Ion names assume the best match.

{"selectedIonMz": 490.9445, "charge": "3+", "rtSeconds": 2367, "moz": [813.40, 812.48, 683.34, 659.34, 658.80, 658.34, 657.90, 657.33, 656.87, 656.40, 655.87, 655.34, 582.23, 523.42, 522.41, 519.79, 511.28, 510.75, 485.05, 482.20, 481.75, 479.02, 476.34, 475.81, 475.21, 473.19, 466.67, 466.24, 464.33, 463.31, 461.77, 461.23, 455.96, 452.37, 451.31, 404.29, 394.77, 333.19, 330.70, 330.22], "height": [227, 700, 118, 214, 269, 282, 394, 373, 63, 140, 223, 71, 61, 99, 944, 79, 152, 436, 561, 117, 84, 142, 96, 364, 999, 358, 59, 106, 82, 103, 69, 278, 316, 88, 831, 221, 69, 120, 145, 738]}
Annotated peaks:
y1 +K[+304.2071]	451.31
y2 +A	522.41
y3 2+ +H	330.22
y4 2+ +E	394.77
b2 +[+304.2071]-NY	582.23
b3 +T	683.34
b4 +E	812.48
b5 2+ +H	475.21
b6 2+ +A	510.75
b5-H2O 2+	466.24
a3	655.34
prec-H2O 3+	485.05
y1 M+1	452.37
y2 M+1	523.42
b4 M+1	813.40
Call: [+304.2071]-NYTEHAK[+304.2071], very strong
Chemical formula: C53[13C]14H105N13[15N]4O19
Calculated monoisotopic mass: 1469.8124 Da
Explained intensity: 56%
Backbone bonds with an ion: 5 of 6
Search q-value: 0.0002
Organism: Streptomyces formicae
Observed mass: 1469.812 Da
Order not shown by the fragments: N1-Y2

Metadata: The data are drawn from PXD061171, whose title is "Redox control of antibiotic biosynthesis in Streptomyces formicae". Taxon: Streptomyces formicae. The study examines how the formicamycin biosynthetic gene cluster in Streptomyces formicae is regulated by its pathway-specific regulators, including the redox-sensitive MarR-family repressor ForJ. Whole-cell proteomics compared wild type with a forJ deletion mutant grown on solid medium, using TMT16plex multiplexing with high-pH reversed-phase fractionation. Sample details: material: whole-cell biomass; medium: SFM agar; time: 5 days growth. Digestion was done with trypsin. How were the spectra acquired? On Orbitrap Eclipse, using CID. MS2 resolution: low (0.5 m/z tolerance).